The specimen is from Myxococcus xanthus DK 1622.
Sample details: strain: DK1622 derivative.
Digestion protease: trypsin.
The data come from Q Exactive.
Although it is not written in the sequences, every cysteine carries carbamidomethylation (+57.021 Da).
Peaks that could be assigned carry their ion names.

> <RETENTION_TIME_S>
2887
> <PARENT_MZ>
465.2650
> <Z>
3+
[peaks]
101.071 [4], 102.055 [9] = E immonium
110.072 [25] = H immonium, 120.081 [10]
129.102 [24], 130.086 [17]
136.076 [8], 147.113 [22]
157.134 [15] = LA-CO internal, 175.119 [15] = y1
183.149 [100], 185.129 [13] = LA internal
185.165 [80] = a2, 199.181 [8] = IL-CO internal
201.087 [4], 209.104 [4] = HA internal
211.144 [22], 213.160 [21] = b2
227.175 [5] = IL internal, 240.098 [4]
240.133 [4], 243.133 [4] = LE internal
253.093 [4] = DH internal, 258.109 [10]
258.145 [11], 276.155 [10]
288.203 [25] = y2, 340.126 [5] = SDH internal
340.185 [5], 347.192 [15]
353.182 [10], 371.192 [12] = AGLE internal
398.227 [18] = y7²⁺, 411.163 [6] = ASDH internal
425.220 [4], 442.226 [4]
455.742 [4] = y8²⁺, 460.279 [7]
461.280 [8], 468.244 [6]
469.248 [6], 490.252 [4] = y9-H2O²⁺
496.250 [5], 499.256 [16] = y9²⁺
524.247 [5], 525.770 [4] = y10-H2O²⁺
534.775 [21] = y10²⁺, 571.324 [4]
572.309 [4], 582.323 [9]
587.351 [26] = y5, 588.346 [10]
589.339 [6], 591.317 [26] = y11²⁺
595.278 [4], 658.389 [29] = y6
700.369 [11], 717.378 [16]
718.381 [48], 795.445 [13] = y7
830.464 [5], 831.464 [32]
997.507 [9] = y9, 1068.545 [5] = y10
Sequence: VILASDHAGLELR, very strong
Chemical formula: C61H104N18O19 | Mass error: +0.5 ppm | Explained intensity: 47% | Backbone bonds with an ion: 9 of 12 | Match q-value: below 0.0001 | From protein: Ribose 5-phosphate isomerase B (rpiB, Q1D344) | Protein positions: 3-15 | Organism: Myxococcus xanthus | Neutral mass: 1392.773 Da